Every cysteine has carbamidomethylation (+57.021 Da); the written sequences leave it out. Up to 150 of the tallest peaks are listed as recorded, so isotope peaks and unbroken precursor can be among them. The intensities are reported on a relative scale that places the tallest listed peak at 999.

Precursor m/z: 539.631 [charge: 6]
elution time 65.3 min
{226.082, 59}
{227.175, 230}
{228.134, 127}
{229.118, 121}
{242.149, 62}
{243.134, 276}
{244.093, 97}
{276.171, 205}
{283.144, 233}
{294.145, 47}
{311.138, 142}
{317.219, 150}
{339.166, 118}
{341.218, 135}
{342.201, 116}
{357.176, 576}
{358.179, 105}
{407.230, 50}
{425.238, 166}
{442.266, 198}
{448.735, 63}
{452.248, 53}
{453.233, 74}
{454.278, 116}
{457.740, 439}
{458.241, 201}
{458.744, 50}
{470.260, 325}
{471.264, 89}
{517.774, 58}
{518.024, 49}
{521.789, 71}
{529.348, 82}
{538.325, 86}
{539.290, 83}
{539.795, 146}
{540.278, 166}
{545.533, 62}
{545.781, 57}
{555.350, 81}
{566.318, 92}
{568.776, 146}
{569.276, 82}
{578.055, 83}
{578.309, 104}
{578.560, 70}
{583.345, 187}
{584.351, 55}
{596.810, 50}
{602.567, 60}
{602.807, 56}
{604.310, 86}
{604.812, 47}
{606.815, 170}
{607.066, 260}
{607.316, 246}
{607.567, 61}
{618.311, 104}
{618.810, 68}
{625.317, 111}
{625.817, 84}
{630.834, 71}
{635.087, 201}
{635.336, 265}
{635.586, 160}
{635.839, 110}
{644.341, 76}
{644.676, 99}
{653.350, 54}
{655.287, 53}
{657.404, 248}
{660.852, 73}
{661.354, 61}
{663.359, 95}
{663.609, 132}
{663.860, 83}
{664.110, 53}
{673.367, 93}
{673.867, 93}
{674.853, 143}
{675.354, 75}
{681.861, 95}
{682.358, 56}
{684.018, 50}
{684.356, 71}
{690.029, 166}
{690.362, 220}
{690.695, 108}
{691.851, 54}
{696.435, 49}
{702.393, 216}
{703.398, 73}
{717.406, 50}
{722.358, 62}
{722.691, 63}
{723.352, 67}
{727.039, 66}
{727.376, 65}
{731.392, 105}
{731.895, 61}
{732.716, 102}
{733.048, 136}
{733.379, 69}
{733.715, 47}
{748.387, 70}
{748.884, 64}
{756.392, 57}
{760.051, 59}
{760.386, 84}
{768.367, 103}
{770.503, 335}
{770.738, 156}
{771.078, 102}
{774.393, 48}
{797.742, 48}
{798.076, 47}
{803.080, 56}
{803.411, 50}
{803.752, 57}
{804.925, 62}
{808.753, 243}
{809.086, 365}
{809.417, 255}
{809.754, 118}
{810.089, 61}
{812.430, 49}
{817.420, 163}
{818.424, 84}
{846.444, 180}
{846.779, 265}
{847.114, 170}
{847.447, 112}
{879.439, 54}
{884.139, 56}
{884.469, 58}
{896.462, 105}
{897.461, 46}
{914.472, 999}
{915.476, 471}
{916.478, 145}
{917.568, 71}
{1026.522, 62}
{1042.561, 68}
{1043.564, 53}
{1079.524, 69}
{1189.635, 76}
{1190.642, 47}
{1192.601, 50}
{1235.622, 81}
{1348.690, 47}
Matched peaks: 226.082 is internal EN-H2O | 227.175 is internal LL | 228.134 is internal NL | 229.118 is internal LD | 242.149 is internal LQ | 243.134 is b2 | 244.093 is internal EN | 276.171 is internal FK | 317.219 is y3 | 339.166 is b3-H2O | 341.218 is internal NLL | 342.201 is internal LLD | 357.176 is b3 | 358.179 is b3 isotope | 442.266 is a4 | 448.735 is y8-H2O++ | 452.248 is b4-H2O | 453.233 is b4-NH3 | 454.278 is y4 | 457.740 is y8++ | 458.241 is y8++ isotope | 458.744 is y8++ 2nd isotope | 470.260 is b4 | 471.264 is internal NRLS | 521.789 is y9++ | 555.350 is a5 | 566.318 is b5-NH3 | 583.345 is b5 | 584.351 is b5 isotope | 644.341 is y17+++ | 644.676 is y17+++ isotope | 655.287 is internal PDTFHG | 673.367 is y12++ | 673.867 is y12++ isotope | 690.029 is y18+++ | 690.362 is y18+++ isotope | 690.695 is y18+++ 2nd isotope | 696.435 is b6 | 702.393 is y6 | 703.398 is y6 isotope | 732.716 is y19+++ | 733.048 is y19+++ isotope | 733.379 is y19+++ 2nd isotope | 733.715 is y19+++ 3rd isotope | 774.393 is y14++ | 808.753 is y21+++ | 809.086 is y21+++ isotope | 809.417 is y21+++ 2nd isotope | 809.754 is y21+++ 3rd isotope | 817.420 is y7 | 818.424 is y7 isotope | 846.444 is y22+++ | 846.779 is y22+++ isotope | 847.114 is y22+++ 2nd isotope | 847.447 is y22+++ 3rd isotope | 884.139 is y23+++ | 884.469 is y23+++ isotope | 896.462 is y8-H2O | 897.461 is y8-H2O isotope | 914.472 is y8 | 915.476 is y8 isotope | 916.478 is y8 2nd isotope | 1042.561 is y9 | 1043.564 is y9 isotope | 1189.635 is y10 | 1190.642 is y10 isotope
Best candidate: LENLLLLDLQHNRLSDGVFKPDTFHGLK, 99%
Modified residues: none
Chemical formula: C147H234N40O42
Calculated mass: 3231.7404 Da
Bonds covered: 18 of 27
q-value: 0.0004
From protein: Prolargin (PRELP, P51888)
Protein positions: 194-221
Taxon: Homo sapiens
Order not fixed by the main ion series: L1-E2, D8-L9, N12-L14, S15-D16, G17-V18, T23-F24, G26-K28

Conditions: This one is from Homo sapiens. Experimental condition: material: healthy skin; clinical group: healthy volunteer. The peptides come from proteins digested with trypsin. The fragmentation method was HCD, and the measurements were made on Q Exactive.